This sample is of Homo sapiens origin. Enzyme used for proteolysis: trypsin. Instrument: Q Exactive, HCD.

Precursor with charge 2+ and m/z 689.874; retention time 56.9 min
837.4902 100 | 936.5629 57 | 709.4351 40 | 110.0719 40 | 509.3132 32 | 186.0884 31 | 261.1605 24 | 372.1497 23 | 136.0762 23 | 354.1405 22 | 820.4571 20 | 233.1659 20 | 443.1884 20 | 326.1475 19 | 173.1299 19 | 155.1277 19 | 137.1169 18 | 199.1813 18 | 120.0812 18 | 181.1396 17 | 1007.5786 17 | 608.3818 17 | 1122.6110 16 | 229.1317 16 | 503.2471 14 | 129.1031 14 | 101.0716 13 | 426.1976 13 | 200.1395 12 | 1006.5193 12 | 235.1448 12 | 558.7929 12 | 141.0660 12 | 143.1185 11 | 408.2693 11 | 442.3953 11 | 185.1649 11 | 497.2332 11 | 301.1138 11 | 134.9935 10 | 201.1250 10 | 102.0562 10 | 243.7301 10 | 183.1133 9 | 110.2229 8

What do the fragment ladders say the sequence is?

A neutral mass of 1377.733 Da follows from the precursor at m/z 689.874 with charge 2+.

Reading the y ions from the C-terminus, with water plus a proton (19.018) as the start:
y1 181.1396: +162.1218 = R(+6.02)
y 408.2693: +227.1297 = tentatively A + R, or L/I + N, or Q + V, order unknown
y 509.3132: +101.0439 = T
y 608.3818: +99.0686 = V
y 709.4351: +101.0533 = T
y 837.4902: +128.0551 = Q
y 936.5629: +99.0727 = V
y 1122.6110: +186.0481 = tentatively A + D, or E + G, order unknown
From the final y ion to the full peptide (MH+): 256.13 = a gap consistent with Q + Q

From a start of one proton (1.007), the b ions read from the N-terminal end:
b 186.0884: +185.0811 = tentatively A + N, or G + Q, order unknown
b 372.1497: +186.0613 = tentatively W, or A + D, or E + G, order unknown
b 443.1884: +71.0387 = A

Across the two ladders, b 186.0884 to the complement of y 1122.6110: 71.05 = A
Across the two ladders, b 372.1497 to the complement of y 1122.6110: 115.01 = D

So far the sequence reads (185.0811 Da)ADAVQTVT(227.1297 Da)R[Label:13C(6)], with masses in place of the unread parts.

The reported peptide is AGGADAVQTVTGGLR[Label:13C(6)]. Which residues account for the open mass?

185.0811: AGG, 185.080 by calculation
227.1297: GGL, 227.127 by calculation
Peptide mass: 1377.731 Da (calculated).

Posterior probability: 0.99
Peak labels:
101.0716: a2
173.1299: TV-CO internal
181.1396: y1
183.1133: TV-H2O internal
186.0884: b3
201.1250: TV internal
301.1138: GGAD internal
354.1405: b5-H2O
372.1497: b5
408.2693: y4
443.1884: b6
509.3132: y5
608.3818: y6
709.4351: y7
820.4571: y8-NH3
837.4902: y8
936.5629: y9
1007.5786: y10
1122.6110: y11